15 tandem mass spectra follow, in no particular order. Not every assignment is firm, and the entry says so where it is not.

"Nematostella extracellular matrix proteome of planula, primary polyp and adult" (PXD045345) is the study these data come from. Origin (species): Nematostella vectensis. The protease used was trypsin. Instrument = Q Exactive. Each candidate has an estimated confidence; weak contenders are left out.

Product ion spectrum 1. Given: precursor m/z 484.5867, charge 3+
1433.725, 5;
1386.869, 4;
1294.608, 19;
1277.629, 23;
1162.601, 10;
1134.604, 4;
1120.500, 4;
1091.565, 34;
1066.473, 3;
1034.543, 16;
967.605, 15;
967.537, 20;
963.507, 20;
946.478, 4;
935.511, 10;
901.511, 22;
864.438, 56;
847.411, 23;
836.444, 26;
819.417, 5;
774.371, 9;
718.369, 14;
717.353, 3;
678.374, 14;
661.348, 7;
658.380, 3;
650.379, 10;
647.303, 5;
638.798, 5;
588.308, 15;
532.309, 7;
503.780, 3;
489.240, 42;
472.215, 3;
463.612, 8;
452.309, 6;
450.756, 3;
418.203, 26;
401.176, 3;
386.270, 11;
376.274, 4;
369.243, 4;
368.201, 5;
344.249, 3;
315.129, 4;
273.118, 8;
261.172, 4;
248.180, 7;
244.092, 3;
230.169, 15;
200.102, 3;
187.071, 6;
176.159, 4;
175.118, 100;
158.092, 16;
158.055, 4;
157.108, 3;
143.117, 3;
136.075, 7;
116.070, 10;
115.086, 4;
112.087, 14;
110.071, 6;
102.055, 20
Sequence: (+229.16)-RYEGEVAGADR, probability 0.99
Peak labels:
m/z 175.12: y1
m/z 418.20: y4
m/z 489.24: y5
m/z 588.31: y6
m/z 717.35: y7
m/z 774.37: y8
m/z 1066.47: y10
m/z 386.27: b1
m/z 678.37: b3
m/z 368.20: b4²⁺
m/z 864.44: b5
m/z 963.51: b6
m/z 1034.54: b7
m/z 1091.57: b8
m/z 1162.60: b9
m/z 1277.63: b10
m/z 157.11: y1-H2O
m/z 158.09: y1-NH3
m/z 273.12: y2-NH3
m/z 401.18: y4-NH3
m/z 472.22: y5-NH3
m/z 532.31: b2-NH3
m/z 661.35: b3-NH3
m/z 718.37: b4-NH3
m/z 847.41: b5-NH3
m/z 946.48: b6-NH3
m/z 650.38: a3
m/z 836.44: a5
m/z 935.51: a6
m/z 1134.60: a9
m/z 187.07: int EG
m/z 200.10: int AGA
m/z 244.09: int GAD
m/z 315.13: int AGAD
m/z 102.06: imm(E)
m/z 112.09: imm(R-NH3)
m/z 136.08: imm(Y)
m/z 230.17: intact tag

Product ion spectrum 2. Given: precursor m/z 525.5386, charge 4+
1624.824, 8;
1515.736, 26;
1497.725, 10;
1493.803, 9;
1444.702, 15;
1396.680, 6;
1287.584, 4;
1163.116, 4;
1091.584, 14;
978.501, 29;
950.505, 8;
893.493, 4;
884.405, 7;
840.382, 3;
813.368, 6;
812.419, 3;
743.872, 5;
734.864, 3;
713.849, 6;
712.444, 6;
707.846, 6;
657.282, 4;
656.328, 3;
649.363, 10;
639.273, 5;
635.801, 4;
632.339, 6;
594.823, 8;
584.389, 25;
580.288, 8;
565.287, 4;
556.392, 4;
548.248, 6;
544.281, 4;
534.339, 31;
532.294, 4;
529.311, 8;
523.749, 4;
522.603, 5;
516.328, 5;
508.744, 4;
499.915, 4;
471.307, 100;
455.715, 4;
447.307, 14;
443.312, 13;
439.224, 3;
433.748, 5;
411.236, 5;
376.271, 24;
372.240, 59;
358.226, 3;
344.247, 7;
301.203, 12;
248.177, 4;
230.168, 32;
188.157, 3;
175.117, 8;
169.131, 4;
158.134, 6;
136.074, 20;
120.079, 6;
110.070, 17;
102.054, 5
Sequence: (+229.16)-AAVIAGVELPVYDSAK(+229.16) with a calcium ion in place of two protons (+37.947 Da) (unlocalised), probability 0.90
Peak labels:
m/z 376.27: y1
m/z 447.31: y2
m/z 534.34: y3
m/z 649.36: y4
m/z 812.42: y5
m/z 1444.70: y11
m/z 1515.74: y12
m/z 301.20: b1
m/z 372.24: b2
m/z 471.31: b3
m/z 584.39: b4
m/z 712.44: b6
m/z 978.50: b8
m/z 1091.58: b9
m/z 516.33: y3-H2O
m/z 632.34: y4-NH3
m/z 635.80: y9-H2O²⁺
m/z 713.85: y11-H2O²⁺
m/z 1497.73: y12-H2O
m/z 344.25: a2
m/z 443.31: a3
m/z 556.39: a4
m/z 950.51: a8
m/z 136.07: imm(Y)
m/z 230.17: intact tag

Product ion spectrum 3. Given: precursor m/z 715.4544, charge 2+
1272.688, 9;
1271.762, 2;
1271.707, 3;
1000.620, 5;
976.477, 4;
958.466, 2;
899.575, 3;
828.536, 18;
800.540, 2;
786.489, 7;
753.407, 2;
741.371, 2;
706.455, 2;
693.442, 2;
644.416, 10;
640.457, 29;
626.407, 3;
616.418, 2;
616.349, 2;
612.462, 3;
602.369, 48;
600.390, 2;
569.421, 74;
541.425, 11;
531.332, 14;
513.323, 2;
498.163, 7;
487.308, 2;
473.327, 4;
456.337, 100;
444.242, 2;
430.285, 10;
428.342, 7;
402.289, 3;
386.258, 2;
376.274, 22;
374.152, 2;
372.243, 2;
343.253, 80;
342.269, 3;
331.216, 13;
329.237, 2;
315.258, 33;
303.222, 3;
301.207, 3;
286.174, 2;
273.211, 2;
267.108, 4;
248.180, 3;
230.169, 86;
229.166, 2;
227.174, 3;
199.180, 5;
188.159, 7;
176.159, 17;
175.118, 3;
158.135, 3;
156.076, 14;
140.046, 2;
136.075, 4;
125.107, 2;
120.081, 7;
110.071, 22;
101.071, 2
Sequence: (+229.16)-TVTIAIPQ(+0.98)K(+229.16), probability 0.98
Peak labels:
m/z 376.27: y1
m/z 602.37: y3
m/z 786.49: y5
m/z 899.58: y6
m/z 1000.62: y7
m/z 331.22: b1
m/z 430.29: b2
m/z 531.33: b3
m/z 644.42: b4
m/z 828.54: b6
m/z 487.31: y2-H2O
m/z 513.32: b3-H2O
m/z 626.41: b4-H2O
m/z 303.22: a1
m/z 402.29: a2
m/z 616.42: a4
m/z 800.54: a6
m/z 286.17: int TIA
m/z 230.17: intact tag

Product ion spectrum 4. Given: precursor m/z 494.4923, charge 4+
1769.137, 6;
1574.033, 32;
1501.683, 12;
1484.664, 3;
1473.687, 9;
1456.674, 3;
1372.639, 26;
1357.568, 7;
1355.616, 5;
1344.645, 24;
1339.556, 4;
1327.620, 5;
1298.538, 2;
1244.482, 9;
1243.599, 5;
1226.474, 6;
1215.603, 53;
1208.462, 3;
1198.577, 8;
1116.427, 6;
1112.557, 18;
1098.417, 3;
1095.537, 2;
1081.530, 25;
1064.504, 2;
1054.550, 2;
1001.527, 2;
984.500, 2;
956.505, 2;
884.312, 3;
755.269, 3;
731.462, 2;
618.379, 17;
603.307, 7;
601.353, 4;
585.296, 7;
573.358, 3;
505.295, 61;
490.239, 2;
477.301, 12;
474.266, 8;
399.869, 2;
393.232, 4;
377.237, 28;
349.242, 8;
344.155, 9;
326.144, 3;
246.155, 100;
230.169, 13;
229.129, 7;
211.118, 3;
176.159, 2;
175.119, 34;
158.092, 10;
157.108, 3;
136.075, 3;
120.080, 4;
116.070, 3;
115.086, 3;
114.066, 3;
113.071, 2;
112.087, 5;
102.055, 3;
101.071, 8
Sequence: no peptide assigned

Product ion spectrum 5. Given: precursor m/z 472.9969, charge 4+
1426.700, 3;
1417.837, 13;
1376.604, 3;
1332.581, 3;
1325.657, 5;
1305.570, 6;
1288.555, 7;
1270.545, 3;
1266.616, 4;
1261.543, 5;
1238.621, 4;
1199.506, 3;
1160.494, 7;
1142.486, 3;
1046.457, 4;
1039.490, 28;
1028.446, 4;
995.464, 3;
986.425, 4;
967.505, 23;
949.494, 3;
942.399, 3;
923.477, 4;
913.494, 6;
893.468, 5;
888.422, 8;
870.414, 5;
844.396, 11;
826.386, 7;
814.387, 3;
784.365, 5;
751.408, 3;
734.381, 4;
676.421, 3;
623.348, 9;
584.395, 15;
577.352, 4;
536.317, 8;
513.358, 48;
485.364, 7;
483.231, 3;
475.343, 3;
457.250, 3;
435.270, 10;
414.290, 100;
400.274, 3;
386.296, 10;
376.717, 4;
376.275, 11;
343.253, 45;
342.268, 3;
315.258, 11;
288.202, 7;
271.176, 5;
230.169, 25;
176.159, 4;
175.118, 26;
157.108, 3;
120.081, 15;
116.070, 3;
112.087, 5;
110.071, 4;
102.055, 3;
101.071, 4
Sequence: (+229.16)-IAVATNSDVQSTFLR with a calcium ion in place of two protons (+37.947 Da); the site is not settled, probability 0.90
Peak labels:
m/z 175.12: y1
m/z 288.20: y2
m/z 435.27: y3
m/z 536.32: y4
m/z 623.35: y5
m/z 751.41: y6
m/z 1305.57: y11
m/z 1376.60: y12
m/z 343.25: b1
m/z 414.29: b2
m/z 513.36: b3
m/z 584.40: b4
m/z 1039.49: b8
m/z 1266.62: b10
m/z 157.11: y1-H2O
m/z 271.18: y2-NH3
m/z 734.38: y6-NH3
m/z 986.43: y8-NH3
m/z 1288.56: y11-NH3
m/z 315.26: a1
m/z 386.30: a2
m/z 485.36: a3
m/z 1238.62: a10
m/z 101.07: imm(Q)
m/z 112.09: imm(R-NH3)
m/z 120.08: imm(F)
m/z 230.17: intact tag

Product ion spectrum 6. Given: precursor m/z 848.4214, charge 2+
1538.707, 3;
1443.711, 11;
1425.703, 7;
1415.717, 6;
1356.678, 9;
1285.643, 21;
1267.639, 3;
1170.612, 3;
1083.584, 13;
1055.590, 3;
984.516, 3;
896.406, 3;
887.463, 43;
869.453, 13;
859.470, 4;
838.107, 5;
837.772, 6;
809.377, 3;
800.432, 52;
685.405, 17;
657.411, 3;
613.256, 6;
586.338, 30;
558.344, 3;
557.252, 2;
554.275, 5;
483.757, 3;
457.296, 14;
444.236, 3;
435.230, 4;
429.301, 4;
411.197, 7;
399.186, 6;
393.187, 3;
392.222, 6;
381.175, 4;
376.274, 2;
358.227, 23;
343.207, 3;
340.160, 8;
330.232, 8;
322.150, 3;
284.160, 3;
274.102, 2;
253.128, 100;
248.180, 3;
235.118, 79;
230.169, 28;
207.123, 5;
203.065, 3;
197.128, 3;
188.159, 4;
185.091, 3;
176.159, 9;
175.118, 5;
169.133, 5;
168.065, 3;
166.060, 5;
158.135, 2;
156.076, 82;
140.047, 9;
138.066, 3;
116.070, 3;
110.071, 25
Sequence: (+229.16)-QVEVDSPVSDASPH, probability 0.99
Peak labels:
m/z 156.08: y1
m/z 253.13: y2
m/z 340.16: y3
m/z 411.20: y4
m/z 613.26: y6
m/z 809.38: y8
m/z 896.41: y9
m/z 358.23: b1
m/z 457.30: b2
m/z 586.34: b3
m/z 685.41: b4
m/z 800.43: b5
m/z 887.46: b6
m/z 984.52: b7
m/z 1083.58: b8
m/z 1170.61: b9
m/z 1285.64: b10
m/z 1356.68: b11
m/z 1443.71: b12
m/z 138.07: y1-H2O
m/z 235.12: y2-H2O
m/z 322.15: y3-H2O
m/z 393.19: y4-H2O
m/z 869.45: b6-H2O
m/z 1267.64: b10-H2O
m/z 1425.70: b12-H2O
m/z 330.23: a1
m/z 429.30: a2
m/z 558.34: a3
m/z 657.41: a4
m/z 859.47: a6
m/z 1055.59: a8
m/z 1415.72: a12
m/z 169.13: int PV-CO
m/z 185.09: int SP
m/z 197.13: int PV
m/z 203.07: int DS
m/z 274.10: int SDA
m/z 284.16: int SPV
m/z 399.19: int VDSP
m/z 557.25: int PVSDAS
m/z 110.07: imm(H)
m/z 230.17: intact tag

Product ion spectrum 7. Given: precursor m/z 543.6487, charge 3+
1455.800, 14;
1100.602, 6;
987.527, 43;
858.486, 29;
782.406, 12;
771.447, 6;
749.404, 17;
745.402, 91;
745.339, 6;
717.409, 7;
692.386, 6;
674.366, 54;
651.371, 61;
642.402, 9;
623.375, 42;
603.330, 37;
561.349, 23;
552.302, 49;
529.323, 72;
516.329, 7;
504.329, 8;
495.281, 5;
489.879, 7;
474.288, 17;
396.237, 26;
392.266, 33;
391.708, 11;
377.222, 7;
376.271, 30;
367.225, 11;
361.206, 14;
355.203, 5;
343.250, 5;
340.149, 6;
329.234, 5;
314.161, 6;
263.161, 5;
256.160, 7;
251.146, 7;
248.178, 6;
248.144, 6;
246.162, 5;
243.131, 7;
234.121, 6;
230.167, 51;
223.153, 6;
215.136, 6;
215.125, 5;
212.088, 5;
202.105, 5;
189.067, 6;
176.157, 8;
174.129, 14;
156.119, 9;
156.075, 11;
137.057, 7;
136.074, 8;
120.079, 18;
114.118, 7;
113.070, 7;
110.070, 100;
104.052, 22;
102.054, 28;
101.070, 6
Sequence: (+229.16)-MLEAALELH(+15.99)K(+229.16), probability 0.90
Peak labels:
m/z 376.27: y1
m/z 529.32: y2
m/z 642.40: y3
m/z 771.45: y4
m/z 361.21: b1
m/z 474.29: b2
m/z 603.33: b3
m/z 674.37: b4
m/z 745.40: b5
m/z 858.49: b6
m/z 987.53: b7
m/z 1100.60: b8
m/z 377.22: y4-H2O²⁺
m/z 717.41: a5
m/z 215.14: int LE-CO
m/z 243.13: int LE
m/z 256.16: int AAL
m/z 102.05: imm(E)
m/z 104.05: imm(M)
m/z 110.07: imm(H)
m/z 230.17: intact tag

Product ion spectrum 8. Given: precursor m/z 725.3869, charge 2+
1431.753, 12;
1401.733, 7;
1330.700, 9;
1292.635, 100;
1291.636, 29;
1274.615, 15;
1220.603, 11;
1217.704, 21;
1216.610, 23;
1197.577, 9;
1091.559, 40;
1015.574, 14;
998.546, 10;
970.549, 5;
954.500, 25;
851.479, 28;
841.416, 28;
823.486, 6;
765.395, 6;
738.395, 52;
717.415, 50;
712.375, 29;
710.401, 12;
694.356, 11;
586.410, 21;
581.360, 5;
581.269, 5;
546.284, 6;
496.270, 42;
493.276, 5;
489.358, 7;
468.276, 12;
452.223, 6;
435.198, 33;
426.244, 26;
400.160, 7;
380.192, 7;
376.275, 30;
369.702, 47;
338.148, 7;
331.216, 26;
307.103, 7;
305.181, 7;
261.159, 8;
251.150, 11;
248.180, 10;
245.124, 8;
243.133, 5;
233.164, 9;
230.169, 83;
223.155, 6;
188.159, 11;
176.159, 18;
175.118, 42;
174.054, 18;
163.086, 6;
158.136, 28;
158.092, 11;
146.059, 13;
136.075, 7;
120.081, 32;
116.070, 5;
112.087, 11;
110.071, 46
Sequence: (+229.16)-EHLELFW(+3.99)SR, probability 0.90
Peak labels:
m/z 175.12: y1
m/z 452.22: y3
m/z 712.38: y5
m/z 841.42: y6
m/z 954.50: y7
m/z 1091.56: y8
m/z 546.28: y8²⁺
m/z 496.27: b2
m/z 738.40: b4
m/z 369.70: b4²⁺
m/z 851.48: b5
m/z 426.24: b5²⁺
m/z 998.55: b6
m/z 158.09: y1-NH3
m/z 245.12: y2-NH3
m/z 435.20: y3-NH3
m/z 331.22: a1
m/z 468.28: a2
m/z 581.36: a3
m/z 710.40: a4
m/z 823.49: a5
m/z 970.55: a6
m/z 223.16: int HL-CO
m/z 233.16: int LF-CO
m/z 243.13: int LE
m/z 251.15: int HL
m/z 261.16: int LF
m/z 338.15: int FW(+3.99)
m/z 380.19: int HLE
m/z 493.28: int HLEL
m/z 110.07: imm(H)
m/z 112.09: imm(R-NH3)
m/z 120.08: imm(F)
m/z 230.17: intact tag

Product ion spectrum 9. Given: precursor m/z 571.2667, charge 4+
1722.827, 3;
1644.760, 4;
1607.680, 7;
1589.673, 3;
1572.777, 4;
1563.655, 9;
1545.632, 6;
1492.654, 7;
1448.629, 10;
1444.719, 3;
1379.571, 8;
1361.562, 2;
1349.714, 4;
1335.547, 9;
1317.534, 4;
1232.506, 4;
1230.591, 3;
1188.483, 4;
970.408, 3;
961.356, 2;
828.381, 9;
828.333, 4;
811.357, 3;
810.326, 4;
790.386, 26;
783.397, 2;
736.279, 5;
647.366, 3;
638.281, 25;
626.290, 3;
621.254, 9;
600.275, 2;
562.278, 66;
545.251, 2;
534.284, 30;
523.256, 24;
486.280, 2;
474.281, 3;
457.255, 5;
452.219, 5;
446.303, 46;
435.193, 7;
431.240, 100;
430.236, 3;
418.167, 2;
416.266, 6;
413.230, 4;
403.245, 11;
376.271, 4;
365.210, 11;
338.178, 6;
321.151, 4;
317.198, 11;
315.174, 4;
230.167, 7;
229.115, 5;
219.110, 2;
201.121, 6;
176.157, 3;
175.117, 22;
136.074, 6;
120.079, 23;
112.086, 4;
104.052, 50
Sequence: (+229.16)-SNMIDIFAVTIGDDANYR and a calcium ion in place of two protons (+37.947 Da), position not fixed by the fragments, probability 0.90
Peak labels:
m/z 175.12: y1
m/z 338.18: y2
m/z 452.22: y3
m/z 523.26: y4
m/z 638.28: y5
m/z 961.36: y8
m/z 1232.51: y11
m/z 1379.57: y12
m/z 1492.65: y13
m/z 1607.68: y14
m/z 317.20: b1
m/z 431.24: b2
m/z 562.28: b3
m/z 790.39: b5
m/z 1644.76: b13
m/z 321.15: y2-NH3
m/z 435.19: y3-NH3
m/z 621.25: y5-NH3
m/z 1361.56: y12-H2O
m/z 1589.67: y14-H2O
m/z 413.23: b2-H2O
m/z 545.25: b3-NH3
m/z 403.25: a2
m/z 534.28: a3
m/z 201.12: int VT
m/z 219.11: int FA
m/z 229.12: int ID
m/z 104.05: imm(M)
m/z 112.09: imm(R-NH3)
m/z 120.08: imm(F)
m/z 136.07: imm(Y)
m/z 230.17: intact tag

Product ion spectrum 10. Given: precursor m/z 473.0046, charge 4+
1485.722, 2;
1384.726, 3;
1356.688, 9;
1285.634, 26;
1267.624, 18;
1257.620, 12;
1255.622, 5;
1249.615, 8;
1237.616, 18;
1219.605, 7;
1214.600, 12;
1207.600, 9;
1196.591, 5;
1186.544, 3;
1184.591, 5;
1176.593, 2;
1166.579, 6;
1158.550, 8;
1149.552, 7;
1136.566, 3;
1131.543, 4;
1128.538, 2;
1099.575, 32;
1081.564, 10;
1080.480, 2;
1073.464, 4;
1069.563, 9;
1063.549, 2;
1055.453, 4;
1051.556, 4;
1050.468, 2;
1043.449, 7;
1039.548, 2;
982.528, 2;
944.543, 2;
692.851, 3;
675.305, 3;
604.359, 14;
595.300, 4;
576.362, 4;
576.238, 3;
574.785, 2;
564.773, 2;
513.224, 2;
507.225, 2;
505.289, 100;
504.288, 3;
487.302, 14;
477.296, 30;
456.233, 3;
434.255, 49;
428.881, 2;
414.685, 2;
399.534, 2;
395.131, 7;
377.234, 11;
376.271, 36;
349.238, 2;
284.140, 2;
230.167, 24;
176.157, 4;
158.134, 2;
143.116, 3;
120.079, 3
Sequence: (+229.16)-FGAVADSASLVVEK(+229.16), carrying a calcium ion in place of two protons (+37.947 Da) at an undetermined site, probability 0.90
Peak labels:
m/z 376.27: y1
m/z 1214.60: y9
m/z 692.85: y11²⁺
m/z 377.23: b1
m/z 434.26: b2
m/z 505.29: b3
m/z 604.36: b4
m/z 1073.46: b9
m/z 1186.54: b10
m/z 487.30: y2-H2O
m/z 1196.59: y9-H2O
m/z 1055.45: b9-H2O
m/z 349.24: a1
m/z 477.30: a3
m/z 576.36: a4
m/z 1158.55: a10
m/z 120.08: imm(F)
m/z 230.17: intact tag

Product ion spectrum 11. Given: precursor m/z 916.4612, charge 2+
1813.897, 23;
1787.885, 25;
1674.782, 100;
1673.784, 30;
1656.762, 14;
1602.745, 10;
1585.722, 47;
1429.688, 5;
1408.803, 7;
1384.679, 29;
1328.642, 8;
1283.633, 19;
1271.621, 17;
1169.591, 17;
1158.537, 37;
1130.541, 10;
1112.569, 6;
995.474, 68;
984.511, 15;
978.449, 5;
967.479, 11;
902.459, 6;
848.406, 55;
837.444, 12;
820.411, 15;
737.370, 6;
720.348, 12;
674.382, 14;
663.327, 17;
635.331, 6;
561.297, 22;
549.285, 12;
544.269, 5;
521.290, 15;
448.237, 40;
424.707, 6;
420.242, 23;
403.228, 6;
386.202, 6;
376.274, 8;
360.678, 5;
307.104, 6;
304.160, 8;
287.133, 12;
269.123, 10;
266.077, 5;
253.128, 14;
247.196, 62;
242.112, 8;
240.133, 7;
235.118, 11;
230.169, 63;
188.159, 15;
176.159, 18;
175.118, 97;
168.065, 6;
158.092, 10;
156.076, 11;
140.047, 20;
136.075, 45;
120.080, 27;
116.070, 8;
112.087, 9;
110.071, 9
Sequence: (+229.16)-W(+31.99)TNGQFYLGTVER, probability 0.90
Peak labels:
m/z 175.12: y1
m/z 304.16: y2
m/z 403.23: y3
m/z 561.30: y5
m/z 674.38: y6
m/z 837.44: y7
m/z 984.51: y8
m/z 1112.57: y9
m/z 1169.59: y10
m/z 1283.63: y11
m/z 1384.68: y12
m/z 448.24: b1
m/z 549.29: b2
m/z 663.33: b3
m/z 720.35: b4
m/z 848.41: b5
m/z 995.47: b6
m/z 1158.54: b7
m/z 1271.62: b8
m/z 1328.64: b9
m/z 1429.69: b10
m/z 158.09: y1-NH3
m/z 287.13: y2-NH3
m/z 386.20: y3-NH3
m/z 544.27: y5-NH3
m/z 820.41: y7-NH3
m/z 967.48: y8-NH3
m/z 978.45: b6-NH3
m/z 420.24: a1
m/z 521.29: a2
m/z 635.33: a3
m/z 1130.54: a7
m/z 112.09: imm(R-NH3)
m/z 120.08: imm(F)
m/z 136.08: imm(Y)
m/z 230.17: intact tag

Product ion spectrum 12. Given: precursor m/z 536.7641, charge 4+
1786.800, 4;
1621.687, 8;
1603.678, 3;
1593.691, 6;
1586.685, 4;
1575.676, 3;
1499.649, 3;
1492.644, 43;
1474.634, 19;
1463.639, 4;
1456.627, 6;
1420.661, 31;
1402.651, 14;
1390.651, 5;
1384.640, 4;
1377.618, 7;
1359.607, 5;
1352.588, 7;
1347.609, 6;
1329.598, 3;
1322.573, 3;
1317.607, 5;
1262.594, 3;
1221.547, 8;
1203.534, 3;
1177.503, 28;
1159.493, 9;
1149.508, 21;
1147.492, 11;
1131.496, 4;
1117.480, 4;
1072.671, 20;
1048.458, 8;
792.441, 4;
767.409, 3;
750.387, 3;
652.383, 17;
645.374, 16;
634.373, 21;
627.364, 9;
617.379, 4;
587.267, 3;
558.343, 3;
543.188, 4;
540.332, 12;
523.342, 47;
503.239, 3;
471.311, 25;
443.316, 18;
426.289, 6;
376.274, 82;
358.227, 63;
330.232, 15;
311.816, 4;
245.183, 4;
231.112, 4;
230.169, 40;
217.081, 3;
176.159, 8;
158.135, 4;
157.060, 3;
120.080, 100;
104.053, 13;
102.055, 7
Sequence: (+229.16)-QISSFMSEISDEFK(+229.16) and a potassium ion in place of a proton (+37.956 Da), position not fixed by the fragments, probability 0.90
Peak labels:
m/z 376.27: y1
m/z 523.34: y2
m/z 652.38: y3
m/z 767.41: y4
m/z 1221.55: y8
m/z 1352.59: y9
m/z 1499.65: y10
m/z 1586.69: y11
m/z 1786.80: y13
m/z 358.23: b1
m/z 471.31: b2
m/z 558.34: b3
m/z 645.37: b4
m/z 792.44: b5
m/z 1177.50: b8
m/z 1377.62: b10
m/z 1492.64: b11
m/z 1621.69: b12
m/z 634.37: y3-H2O
m/z 750.39: y4-NH3
m/z 1117.48: y7-NH3
m/z 1203.53: y8-H2O
m/z 540.33: b3-H2O
m/z 627.36: b4-H2O
m/z 1159.49: b8-H2O
m/z 1359.61: b10-H2O
m/z 1474.63: b11-H2O
m/z 1603.68: b12-H2O
m/z 330.23: a1
m/z 443.32: a2
m/z 617.38: a4
m/z 1149.51: a8
m/z 1593.69: a12
m/z 102.06: imm(E)
m/z 104.05: imm(M)
m/z 120.08: imm(F)
m/z 230.17: intact tag

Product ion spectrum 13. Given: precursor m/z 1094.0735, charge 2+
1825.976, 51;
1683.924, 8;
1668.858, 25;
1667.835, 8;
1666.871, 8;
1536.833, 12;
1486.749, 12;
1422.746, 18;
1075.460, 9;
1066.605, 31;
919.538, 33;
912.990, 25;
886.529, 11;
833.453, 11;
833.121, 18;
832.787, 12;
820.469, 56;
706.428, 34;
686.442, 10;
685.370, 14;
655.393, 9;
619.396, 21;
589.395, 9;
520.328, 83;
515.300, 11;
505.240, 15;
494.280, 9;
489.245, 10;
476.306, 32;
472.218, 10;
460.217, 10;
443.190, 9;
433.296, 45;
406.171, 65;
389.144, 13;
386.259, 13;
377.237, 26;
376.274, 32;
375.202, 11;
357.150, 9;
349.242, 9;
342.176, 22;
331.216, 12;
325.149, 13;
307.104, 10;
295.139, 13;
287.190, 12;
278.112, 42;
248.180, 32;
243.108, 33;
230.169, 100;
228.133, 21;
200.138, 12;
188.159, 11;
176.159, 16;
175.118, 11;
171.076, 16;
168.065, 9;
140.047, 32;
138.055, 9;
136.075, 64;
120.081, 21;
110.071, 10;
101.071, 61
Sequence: YNQVFINNQFVNSVSGK(+229.16), probability 0.99
Peak labels:
m/z 376.27: y1
m/z 433.30: y2
m/z 520.33: y3
m/z 619.40: y4
m/z 706.43: y5
m/z 820.47: y6
m/z 919.54: y7
m/z 1066.61: y8
m/z 1422.75: y11
m/z 278.11: b2
m/z 406.17: b3
m/z 505.24: b4
m/z 389.14: b3-NH3
m/z 200.14: int QV-CO
m/z 228.13: int QV
m/z 243.11: int NQ
m/z 342.18: int NQV
m/z 357.15: int NNQ
m/z 375.20: int QVF
m/z 489.25: int NQVF
m/z 101.07: imm(Q)
m/z 120.08: imm(F)
m/z 136.08: imm(Y)
m/z 230.17: intact tag

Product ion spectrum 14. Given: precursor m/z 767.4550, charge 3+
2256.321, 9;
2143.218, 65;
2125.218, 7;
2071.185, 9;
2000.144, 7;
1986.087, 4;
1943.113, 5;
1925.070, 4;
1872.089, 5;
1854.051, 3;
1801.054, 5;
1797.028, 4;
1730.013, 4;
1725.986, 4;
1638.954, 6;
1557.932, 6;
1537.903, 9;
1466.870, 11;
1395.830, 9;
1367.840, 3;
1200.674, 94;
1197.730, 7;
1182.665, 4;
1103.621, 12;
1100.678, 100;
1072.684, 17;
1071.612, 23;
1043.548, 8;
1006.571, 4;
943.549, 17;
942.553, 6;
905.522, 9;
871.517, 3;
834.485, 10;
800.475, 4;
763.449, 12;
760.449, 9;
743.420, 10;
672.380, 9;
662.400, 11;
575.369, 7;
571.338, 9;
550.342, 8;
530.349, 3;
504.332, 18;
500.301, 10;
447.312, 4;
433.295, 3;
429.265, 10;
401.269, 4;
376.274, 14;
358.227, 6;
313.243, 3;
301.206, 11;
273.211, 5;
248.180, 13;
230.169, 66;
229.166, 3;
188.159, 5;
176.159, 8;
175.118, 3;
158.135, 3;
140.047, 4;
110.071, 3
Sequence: no confident match

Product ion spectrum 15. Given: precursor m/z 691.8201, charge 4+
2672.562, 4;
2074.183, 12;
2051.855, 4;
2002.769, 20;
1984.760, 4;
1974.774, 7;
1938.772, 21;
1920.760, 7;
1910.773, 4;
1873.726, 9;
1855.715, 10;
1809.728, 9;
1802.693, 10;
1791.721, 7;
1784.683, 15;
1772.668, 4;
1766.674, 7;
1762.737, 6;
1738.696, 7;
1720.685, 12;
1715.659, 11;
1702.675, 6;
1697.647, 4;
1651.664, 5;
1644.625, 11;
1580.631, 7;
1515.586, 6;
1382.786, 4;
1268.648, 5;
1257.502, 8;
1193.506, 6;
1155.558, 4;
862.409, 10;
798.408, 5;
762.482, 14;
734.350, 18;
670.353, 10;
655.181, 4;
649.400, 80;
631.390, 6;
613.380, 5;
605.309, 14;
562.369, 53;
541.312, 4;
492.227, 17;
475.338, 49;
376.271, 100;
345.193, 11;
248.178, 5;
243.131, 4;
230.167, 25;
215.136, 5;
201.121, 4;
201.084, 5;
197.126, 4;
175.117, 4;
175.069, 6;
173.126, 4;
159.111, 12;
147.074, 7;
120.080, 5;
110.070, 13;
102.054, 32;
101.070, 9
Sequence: (+229.16)-DM(+15.99)LEQLEDEEEASAELSSVK(+229.16) + a calcium ion in place of two protons (+37.947 Da) (site open), probability 0.90
Peak labels:
m/z 376.27: y1
m/z 475.34: y2
m/z 562.37: y3
m/z 649.40: y4
m/z 762.48: y5
m/z 345.19: b1
m/z 492.23: b2
m/z 605.31: b3
m/z 734.35: b4
m/z 862.41: b5
m/z 1257.50: b8
m/z 1515.59: b10
m/z 1644.63: b11
m/z 1715.66: b12
m/z 1802.69: b13
m/z 1873.73: b14
m/z 2002.77: b15
m/z 631.39: y4-H2O
m/z 541.31: b3-CH4SO
m/z 670.35: b4-CH4SO
m/z 798.41: b5-CH4SO
m/z 1193.51: b8-CH4SO
m/z 1580.63: b11-CH4SO
m/z 1651.66: b12-CH4SO
m/z 1697.65: b12-H2O
m/z 1738.70: b13-CH4SO
m/z 1784.68: b13-H2O
m/z 1809.73: b14-CH4SO
m/z 1855.72: b14-H2O
m/z 1938.77: b15-CH4SO
m/z 1984.76: b15-H2O
m/z 2051.86: b16-CH4SO
m/z 1974.77: a15
m/z 147.07: int SS-CO
m/z 173.13: int LS-CO
m/z 175.07: int SS
m/z 201.08: int EA
m/z 201.12: int LS
m/z 215.14: int LE-CO
m/z 243.13: int LE
m/z 101.07: imm(Q)
m/z 102.05: imm(E)
m/z 230.17: intact tag